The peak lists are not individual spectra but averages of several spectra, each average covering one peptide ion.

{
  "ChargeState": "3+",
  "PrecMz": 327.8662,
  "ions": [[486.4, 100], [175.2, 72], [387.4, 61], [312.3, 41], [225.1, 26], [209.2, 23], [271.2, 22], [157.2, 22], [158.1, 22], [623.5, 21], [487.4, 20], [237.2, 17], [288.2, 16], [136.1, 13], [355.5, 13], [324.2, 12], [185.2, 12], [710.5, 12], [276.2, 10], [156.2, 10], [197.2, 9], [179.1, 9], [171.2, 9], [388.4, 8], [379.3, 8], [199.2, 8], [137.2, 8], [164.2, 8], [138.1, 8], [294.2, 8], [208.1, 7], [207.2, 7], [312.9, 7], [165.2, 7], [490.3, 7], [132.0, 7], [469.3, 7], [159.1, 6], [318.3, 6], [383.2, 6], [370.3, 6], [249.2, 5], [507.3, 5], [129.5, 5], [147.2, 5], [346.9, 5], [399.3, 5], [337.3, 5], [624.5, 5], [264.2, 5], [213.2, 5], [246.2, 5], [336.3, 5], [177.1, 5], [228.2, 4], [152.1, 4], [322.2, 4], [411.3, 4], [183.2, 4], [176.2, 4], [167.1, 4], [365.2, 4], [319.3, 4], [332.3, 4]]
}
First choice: LASSHVVLR 99%
Mods: none
Chemical formula: C43H76N14O12
Monoisotopic mass: 980.5767 Da
Intensity explained: 54%
Stretches of unproven order: L1-A2
Peaks accounted for:
157.2 → a2 or y1-H2O
171.2 → b4-H2O++
175.2 → y1
185.2 → b2
271.2 → y2-NH3
288.2 → y2
312.3 → y5++
370.3 → y3-NH3
387.4 → y3
388.4 → y3 isotope
399.3 → y7++
486.4 → y4
487.4 → y4 isotope
623.5 → y5
624.5 → y5 isotope
710.5 → y6

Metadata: Organism(s): Zea mays. These are HCD spectra. Expect fragment mass errors of up to 0.5 m/z.